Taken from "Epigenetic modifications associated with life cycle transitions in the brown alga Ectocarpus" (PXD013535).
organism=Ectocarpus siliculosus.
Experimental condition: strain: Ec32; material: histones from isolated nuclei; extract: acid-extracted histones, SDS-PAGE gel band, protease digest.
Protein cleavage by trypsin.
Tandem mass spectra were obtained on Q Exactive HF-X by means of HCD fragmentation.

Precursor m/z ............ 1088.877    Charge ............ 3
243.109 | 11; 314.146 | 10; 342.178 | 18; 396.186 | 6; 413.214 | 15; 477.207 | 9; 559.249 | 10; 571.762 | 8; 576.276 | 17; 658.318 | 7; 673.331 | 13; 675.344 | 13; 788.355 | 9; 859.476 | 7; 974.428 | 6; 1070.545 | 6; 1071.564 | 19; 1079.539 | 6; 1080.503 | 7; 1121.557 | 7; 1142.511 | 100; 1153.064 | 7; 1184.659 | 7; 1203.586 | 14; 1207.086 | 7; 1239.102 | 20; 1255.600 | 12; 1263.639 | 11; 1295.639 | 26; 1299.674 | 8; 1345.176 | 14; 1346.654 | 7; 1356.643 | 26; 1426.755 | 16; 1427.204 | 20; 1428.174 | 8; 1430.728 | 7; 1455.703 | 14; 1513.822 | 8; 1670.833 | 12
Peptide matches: {"VNQAYVIATSM(ox)SVDVSKVTIPAADDSYFTR": "98%"}
PTMs: oxidation on M11
Monoisotopic mass: 3263.6020 Da
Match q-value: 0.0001
Source protein: 60S ribosomal protein L6 (Esi_0055_0025, D7G468)
Position in protein: 83-112
Explained peaks: [(243.109, "int NQ"), (314.146, "int NQA"), (342.178, "b3"), (396.186, "b4-NH3"), (413.214, "b4"), (477.207, "int NQAY"), (559.249, "b5-NH3"), (571.762, "y10++"), (576.276, "b5"), (658.318, "b6-NH3"), (673.331, "y5"), (675.344, "b6"), (788.355, "y6"), (859.476, "b8"), (974.428, "y8"), (1142.511, "y10"), (1153.064, "y21++"), (1203.586, "y22++"), (1239.102, "y23++"), (1255.600, "y11"), (1263.639, "y24-CH4SO++"), (1295.639, "y24++"), (1345.176, "y25++"), (1356.643, "y12"), (1455.703, "y13"), (1670.833, "y15")]
Further peaks fit a co-eluting peptide: ADSIYLTLDLPDVKDEQLK/2 at m/z 1088.57, with y9 1071.564, y10 1184.659, y11 1299.674, y13 1513.822